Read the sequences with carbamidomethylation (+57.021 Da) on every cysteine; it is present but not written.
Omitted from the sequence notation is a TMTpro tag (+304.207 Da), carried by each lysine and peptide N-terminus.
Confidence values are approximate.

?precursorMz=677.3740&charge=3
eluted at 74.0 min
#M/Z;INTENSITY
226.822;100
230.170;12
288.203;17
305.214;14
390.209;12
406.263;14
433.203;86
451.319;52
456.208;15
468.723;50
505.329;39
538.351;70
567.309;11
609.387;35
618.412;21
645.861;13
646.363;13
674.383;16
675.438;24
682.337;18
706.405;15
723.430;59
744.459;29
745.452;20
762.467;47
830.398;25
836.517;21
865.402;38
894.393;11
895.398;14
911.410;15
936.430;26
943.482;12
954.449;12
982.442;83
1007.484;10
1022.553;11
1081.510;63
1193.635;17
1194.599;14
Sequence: FDDNS[Formyl]AVLINASK - strong
Cleavages seen: 10 of 12
Neutral mass: 2029.100 Da
Annotation:
ion	m/z
y1	451.32
y2	538.35
y3	609.39
y4	723.43
y5	836.52
b2	567.31
b3	682.34
b5	911.41
b6	982.44
b7	1081.51
b8	1194.60
y4-17	706.41
a6	954.45
intact tag	305.21

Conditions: The protease used was trypsin. Instrument | Orbitrap Fusion Lumos.